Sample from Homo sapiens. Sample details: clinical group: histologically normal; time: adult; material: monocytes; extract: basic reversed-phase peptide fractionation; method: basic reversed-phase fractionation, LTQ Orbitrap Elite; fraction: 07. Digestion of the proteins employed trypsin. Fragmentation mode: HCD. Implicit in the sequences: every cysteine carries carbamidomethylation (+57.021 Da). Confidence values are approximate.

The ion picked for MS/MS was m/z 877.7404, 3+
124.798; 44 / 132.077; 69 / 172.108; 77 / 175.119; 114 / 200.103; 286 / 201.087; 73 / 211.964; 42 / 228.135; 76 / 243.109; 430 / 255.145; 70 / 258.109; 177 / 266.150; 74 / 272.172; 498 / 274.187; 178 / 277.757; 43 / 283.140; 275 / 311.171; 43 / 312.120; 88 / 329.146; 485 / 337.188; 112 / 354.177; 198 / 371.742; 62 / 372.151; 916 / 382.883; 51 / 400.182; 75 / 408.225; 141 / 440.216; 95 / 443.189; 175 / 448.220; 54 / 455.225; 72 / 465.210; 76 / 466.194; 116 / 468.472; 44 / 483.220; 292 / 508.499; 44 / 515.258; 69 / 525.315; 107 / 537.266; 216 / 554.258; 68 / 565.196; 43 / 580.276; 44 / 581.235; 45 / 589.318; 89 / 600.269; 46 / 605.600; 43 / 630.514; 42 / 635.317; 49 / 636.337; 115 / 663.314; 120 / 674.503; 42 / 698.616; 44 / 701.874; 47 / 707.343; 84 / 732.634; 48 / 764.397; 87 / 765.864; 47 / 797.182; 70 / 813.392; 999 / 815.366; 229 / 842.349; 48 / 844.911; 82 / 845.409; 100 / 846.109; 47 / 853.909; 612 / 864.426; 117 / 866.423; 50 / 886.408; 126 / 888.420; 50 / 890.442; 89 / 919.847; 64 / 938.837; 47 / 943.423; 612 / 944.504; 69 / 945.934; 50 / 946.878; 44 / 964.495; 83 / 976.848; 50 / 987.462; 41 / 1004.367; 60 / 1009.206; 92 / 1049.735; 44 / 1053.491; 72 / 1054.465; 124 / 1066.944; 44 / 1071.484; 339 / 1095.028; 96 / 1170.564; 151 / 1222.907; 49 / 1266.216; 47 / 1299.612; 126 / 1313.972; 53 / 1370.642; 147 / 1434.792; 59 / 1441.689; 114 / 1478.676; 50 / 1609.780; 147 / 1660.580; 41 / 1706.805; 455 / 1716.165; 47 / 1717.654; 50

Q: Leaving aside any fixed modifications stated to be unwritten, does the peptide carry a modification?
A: Yes. Reportable: carbamylation on the N-terminus.

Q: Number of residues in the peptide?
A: The peptide is 26 residues long.

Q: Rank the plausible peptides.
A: (carb)-AQEAPGQAEPPAAAEVQGAGNENEPR (very strong, 99%)

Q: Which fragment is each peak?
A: 372.151 (b3); 853.909 (y17(2+)); 943.423 (y9); 272.172 (y2); 329.146 (QEA internal); 1706.805 (y17); 243.109 (b2); 1071.484 (y10); 483.220 (PGQAE internal); 200.103 (QA internal); 283.140 (PGQ internal); 815.366 (y7); 537.266 (PPAAAE internal); 354.177 (APGQ internal); 258.109 (QE internal); 443.189 (b4); 1170.564 (y11); 1370.642 (y13); 408.225 (PPAAA internal); 886.408 (y8); 1054.465 (y10-NH3); 175.119 (y1); 337.188 (PPAA internal); 845.409 (y17-H2O(2+) 13C); 1095.028 (y22(2+)); 440.216 (PAAAE internal); 844.911 (y17-H2O(2+)); 172.108 (QA-CO internal); 228.135 (VQ internal); 266.150 (PPA internal); 201.087 (EA internal); 255.145 (y2-NH3); 515.258 (y4); 580.276 (PGQAEP internal); 311.171 (PAAA internal)

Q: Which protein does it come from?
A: Na(+)/H(+) exchange regulatory cofactor NHE-RF1 (NHERF1, O14745), residues 113 to 138.